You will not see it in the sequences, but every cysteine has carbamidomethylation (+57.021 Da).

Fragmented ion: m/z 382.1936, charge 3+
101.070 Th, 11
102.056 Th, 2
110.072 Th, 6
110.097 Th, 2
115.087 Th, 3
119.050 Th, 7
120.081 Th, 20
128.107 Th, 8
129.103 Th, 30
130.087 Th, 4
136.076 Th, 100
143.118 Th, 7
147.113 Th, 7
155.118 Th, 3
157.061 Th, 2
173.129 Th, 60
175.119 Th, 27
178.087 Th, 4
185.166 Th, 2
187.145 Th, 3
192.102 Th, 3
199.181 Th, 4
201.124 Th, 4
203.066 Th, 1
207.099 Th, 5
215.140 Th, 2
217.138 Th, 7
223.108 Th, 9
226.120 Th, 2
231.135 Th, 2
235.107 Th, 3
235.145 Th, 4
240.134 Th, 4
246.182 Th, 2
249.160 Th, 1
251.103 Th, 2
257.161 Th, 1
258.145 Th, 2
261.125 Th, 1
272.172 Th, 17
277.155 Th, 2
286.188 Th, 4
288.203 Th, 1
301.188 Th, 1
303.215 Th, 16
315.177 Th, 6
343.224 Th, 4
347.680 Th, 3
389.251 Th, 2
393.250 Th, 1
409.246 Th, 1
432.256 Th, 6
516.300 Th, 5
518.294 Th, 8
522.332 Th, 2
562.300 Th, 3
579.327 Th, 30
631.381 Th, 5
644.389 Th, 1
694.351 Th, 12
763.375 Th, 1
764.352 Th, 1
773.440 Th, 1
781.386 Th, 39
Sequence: TVYSDFEKR
How sure: 0.99
Competing matches: none
Error: +2.6 ppm
Explained intensity: 64%
Cleavages seen: 7 of 8
Precursor neutral mass: 1143.559 Da
Peak annotations: 175.119 y1; 303.215 y2; 432.256 y3; 579.327 y4; 694.351 y5; 347.680 y5(2+); 781.386 y6; 201.124 b2; 286.188 y2-NH3; 562.300 y4-NH3; 763.375 y6-H2O; 764.352 y6-NH3; 173.129 a2; 203.066 internal SD; 223.108 internal YS-CO; 240.134 internal EK-H2O; 251.103 internal YS; 258.145 internal EK; 102.056 Imm-E; 120.081 Imm-F; 136.076 Imm-Y

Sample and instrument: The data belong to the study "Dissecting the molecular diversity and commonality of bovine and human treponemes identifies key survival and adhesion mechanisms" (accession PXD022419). Experimental condition: material: cell pellet. Proteolytic enzyme: trypsin. Data acquired on Q Exactive.